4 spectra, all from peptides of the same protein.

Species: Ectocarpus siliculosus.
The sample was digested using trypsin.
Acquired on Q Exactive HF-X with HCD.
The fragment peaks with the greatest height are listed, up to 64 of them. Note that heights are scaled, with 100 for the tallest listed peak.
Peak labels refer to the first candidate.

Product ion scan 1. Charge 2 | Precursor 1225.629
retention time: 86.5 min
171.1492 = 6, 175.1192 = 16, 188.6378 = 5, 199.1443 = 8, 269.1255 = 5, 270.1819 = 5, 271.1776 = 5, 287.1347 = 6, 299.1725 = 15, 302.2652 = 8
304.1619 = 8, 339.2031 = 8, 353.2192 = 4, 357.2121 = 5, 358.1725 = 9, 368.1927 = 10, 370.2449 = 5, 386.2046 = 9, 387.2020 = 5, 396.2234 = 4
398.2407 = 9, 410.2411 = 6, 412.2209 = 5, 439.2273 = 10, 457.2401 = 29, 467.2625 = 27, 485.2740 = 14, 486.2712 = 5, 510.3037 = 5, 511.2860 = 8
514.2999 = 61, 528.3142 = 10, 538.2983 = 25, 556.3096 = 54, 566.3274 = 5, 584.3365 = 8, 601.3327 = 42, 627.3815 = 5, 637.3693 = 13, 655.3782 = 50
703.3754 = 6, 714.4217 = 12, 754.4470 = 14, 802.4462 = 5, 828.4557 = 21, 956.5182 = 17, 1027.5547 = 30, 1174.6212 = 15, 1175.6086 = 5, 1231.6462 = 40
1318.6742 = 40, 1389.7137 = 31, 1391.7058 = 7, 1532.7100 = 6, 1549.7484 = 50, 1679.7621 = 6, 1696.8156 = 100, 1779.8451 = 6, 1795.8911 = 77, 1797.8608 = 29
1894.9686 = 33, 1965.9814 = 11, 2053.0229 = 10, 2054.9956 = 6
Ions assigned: 175.1192 y1 +R; 304.1619 y2 +E; 514.2999 y4 +PI; 601.3327 y5 +S; 714.4217 y6 +L; 828.4557 y7 +N; 956.5182 y8 +Q; 1027.5547 y9 +A; 1174.6212 y10 +F; 1231.6462 y11 +G; 1318.6742 y12 +S; 1389.7137 y13 +A; 1549.7484 y14 +C[Carbamidomethyl]; 1696.8156 y15 +F; 1795.8911 y16 +V; 1894.9686 y17 +V; 1965.9814 y18 +A; 2053.0229 y19 +S; 199.1443 b2 +VV; 270.1819 b3 +A; 398.2407 b5 +GA; 485.2740 b6 +S; 556.3096 b7 +A; 655.3782 b8 +V; 754.4470 b9 +V; 287.1347 y2-NH3; 1532.7100 y14-NH3; 467.2625 b6-H2O; 538.2983 b7-H2O; 637.3693 b8-H2O; 171.1492 a2; 370.2449 a5; 528.3142 a7; 627.3815 a8; 299.1725 int(VAGA); 357.2121 int(SAVV); 412.2209 int(NLSP)
Rank 1: VVAGASAVVFC[Carbamidomethyl]ASGFAQNLSPIER - 0.99

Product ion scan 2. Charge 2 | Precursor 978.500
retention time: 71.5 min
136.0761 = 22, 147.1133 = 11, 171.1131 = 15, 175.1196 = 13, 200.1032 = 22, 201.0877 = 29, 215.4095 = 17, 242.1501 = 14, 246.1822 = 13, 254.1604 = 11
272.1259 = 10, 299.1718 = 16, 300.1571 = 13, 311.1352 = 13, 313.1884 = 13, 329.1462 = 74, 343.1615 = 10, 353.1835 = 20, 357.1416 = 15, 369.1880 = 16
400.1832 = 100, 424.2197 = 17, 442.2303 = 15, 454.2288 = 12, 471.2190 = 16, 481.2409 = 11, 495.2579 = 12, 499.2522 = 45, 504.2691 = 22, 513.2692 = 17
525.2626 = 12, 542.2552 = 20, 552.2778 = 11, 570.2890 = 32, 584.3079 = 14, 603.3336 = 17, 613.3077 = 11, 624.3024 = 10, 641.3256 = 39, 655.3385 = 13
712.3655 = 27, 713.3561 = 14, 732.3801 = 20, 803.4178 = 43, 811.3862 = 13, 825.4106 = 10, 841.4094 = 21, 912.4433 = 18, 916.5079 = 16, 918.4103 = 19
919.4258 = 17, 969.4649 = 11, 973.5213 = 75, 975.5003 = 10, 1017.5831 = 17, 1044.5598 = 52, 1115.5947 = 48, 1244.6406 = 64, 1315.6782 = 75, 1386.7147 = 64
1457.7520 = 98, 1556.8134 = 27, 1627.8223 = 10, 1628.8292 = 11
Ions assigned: 147.1133 y1 +K; 246.1822 y2 +V; 504.2691 y4 +EE; 603.3336 y5 +V; 732.3801 y6 +E; 803.4178 y7 +A; 916.5079 y8 +I; 973.5213 y9 +G; 1044.5598 y10 +A; 1115.5947 y11 +A; 1244.6406 y12 +E; 1315.6782 y13 +A; 1386.7147 y14 +A; 1457.7520 y15 +A; 1556.8134 y16 +V; 201.0877 b2 +AE; 329.1462 b3 +Q; 400.1832 b4 +A; 499.2522 b5 +V; 570.2890 b6 +A; 641.3256 b7 +A; 712.3655 b8 +A; 841.4094 b9 +E; 912.4433 b10 +A; 311.1352 b3-H2O; 481.2409 b5-H2O; 552.2778 b6-H2O; 624.3024 b7-NH3; 171.1131 int(AV); 200.1032 int(QA); 242.1501 int(AVA); 272.1259 int(AAE); 299.1718 int(QAV); 300.1571 int(AEV); 313.1884 int(AVAA); 343.1615 int(AAAE)
Rank 1: AEQAVAAAEAAGIAEVEEVK - 0.99

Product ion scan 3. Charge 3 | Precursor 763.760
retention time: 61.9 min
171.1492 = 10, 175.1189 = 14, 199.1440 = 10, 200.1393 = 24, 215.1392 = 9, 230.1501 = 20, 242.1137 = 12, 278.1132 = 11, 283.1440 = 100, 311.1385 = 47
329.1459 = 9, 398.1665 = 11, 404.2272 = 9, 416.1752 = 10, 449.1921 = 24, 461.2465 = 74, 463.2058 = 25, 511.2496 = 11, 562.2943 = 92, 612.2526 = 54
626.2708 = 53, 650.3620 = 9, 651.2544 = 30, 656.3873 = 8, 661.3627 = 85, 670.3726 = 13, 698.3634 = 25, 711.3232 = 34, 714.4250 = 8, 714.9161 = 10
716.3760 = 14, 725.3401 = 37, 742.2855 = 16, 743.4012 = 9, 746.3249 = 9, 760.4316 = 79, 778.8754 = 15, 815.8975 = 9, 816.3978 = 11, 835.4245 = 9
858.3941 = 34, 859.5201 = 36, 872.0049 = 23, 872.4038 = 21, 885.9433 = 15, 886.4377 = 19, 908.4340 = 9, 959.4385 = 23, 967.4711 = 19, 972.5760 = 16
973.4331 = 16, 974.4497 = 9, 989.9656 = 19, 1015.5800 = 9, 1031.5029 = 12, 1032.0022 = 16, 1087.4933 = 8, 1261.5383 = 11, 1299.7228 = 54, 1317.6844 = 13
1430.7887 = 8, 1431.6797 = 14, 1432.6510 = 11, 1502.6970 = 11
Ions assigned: 175.1189 y1 +R; 404.2272 y4 +ATG; 461.2465 y5 +G; 562.2943 y6 +T; 661.3627 y7 +V; 760.4316 y8 +V; 972.5760 y10 +IV; 1299.7228 y13 +PET; 650.3620 y13²⁺; 714.4250 y14²⁺ +K; 872.0049 y17²⁺ +TLT; 1015.5800 y20²⁺ +SSI; 1317.6844 b13; 1430.7887 b14 +I; 242.1137 b3-H2O; 329.1459 b4-H2O; 416.1752 b5-H2O; 743.4012 b8-H2O
Rank 1: ASTSSITLTKPETIVVVTGATGR - 0.99

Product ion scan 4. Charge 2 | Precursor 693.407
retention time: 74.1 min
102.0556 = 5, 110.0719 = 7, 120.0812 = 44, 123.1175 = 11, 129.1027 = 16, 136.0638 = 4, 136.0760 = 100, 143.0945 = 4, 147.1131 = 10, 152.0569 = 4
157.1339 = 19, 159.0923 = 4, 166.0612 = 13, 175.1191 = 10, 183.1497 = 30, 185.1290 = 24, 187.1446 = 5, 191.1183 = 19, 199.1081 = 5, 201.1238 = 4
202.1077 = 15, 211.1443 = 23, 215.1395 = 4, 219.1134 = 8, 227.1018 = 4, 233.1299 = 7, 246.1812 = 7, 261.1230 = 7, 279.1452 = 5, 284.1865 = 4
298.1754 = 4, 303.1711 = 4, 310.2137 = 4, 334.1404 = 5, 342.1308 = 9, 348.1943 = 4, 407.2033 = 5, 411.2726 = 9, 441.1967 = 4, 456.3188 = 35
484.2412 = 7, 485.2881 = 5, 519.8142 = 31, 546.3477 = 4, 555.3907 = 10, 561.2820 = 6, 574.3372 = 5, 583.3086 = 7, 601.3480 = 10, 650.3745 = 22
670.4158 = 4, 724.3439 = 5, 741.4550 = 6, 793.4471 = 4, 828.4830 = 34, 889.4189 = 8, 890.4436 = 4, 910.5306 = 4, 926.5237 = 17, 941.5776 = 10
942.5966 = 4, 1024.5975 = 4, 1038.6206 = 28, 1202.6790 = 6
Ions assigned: 147.1131 y1 +K; 246.1812 y2 +V; 456.3188 y4 +PI; 555.3907 y5 +V; 670.4158 y6 +D; 741.4550 y7 +A; 828.4830 y8 +S; 941.5776 y9 +L; 1038.6206 y10 +P; 519.8142 y10²⁺; 601.3480 y11²⁺ +Y; 185.1290 b2 +AL; 348.1943 b3 +Y; 129.1027 y1-H2O; 157.1339 a2; 183.1497 int(PL-CO); 201.1238 int(LS); 211.1443 int(PL); 233.1299 int(YP-CO); 261.1230 int(YP); 298.1754 int(PLS); 310.2137 int(VPI); 484.2412 int(PLSAD); 583.3086 int(PLSADV); 136.0760 immonium Y
Rank 1: ALYPLSADVPIVK - 0.99

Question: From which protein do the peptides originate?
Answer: NAD(P)-binding domain-containing protein (Esi_0120_0054, D7FIH3).

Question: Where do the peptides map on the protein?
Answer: AEQAVAAAEAAGIAEVEEVK (163-182), ASTSSITLTKPETIVVVTGATGR (570-592), VVAGASAVVFCASGFAQNLSPIER (651-674), ALYPLSADVPIVK (767-779).

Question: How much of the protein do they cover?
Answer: That is 80 of 928 residues, so 9%.